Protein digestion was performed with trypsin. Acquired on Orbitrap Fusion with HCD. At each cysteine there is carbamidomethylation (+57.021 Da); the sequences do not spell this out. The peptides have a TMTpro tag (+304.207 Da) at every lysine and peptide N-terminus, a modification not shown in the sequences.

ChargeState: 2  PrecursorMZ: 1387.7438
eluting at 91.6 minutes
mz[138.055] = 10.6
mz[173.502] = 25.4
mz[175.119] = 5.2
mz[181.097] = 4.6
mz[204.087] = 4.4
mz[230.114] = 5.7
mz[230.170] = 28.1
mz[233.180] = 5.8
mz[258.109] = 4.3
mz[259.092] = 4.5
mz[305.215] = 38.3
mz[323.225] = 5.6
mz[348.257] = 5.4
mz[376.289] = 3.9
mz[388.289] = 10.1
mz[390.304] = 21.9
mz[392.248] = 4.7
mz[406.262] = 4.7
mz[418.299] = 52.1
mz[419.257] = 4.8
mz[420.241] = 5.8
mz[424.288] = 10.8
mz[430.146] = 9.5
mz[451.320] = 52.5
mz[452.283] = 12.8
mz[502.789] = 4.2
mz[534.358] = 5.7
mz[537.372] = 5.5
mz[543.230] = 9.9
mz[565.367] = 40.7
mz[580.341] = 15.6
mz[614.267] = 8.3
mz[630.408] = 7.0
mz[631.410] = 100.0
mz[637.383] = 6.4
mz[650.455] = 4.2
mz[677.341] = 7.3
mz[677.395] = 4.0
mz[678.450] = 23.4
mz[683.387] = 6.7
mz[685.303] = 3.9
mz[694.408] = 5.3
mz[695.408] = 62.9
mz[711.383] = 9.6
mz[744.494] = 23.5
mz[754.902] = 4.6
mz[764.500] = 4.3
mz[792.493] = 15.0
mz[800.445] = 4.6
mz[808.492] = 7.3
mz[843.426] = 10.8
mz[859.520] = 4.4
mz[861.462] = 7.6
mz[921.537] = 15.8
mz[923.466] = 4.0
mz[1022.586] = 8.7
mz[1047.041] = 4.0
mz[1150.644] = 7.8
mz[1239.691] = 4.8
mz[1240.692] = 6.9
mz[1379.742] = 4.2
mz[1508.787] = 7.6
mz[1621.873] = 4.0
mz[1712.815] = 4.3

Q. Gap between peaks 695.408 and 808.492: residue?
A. Gap of 113.084 observed, consistent with residue mass 113.084 for leucine or isoleucine (L/I).

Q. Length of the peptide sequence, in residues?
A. The peptide is 18 residues long.

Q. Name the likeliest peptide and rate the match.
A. LFLNETQTQEITEDIPM[+15.9949]K
Estimated confidence: 0.99
Other candidates: nothing close

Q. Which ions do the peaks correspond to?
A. 230.114: int(TQ); 258.109: int(QE); 305.215: intact tag; 390.304: a1; 418.299: b1; 451.320: y1; 534.358: y2-CH4SO; 537.372: a2; 565.367: b2; 580.341: y2-H2O; 631.410: y3-CH4SO; 650.455: a3; 677.395: y3-H2O; 678.450: b3; 695.408: y3; 744.494: y4-CH4SO; 764.500: a4; 792.493: b4; 808.492: y4; 859.520: y5-CH4SO; 921.537: b5; 1022.586: b6; 1150.644: b7; 1379.742: b9; 1508.787: b10; 1621.873: b11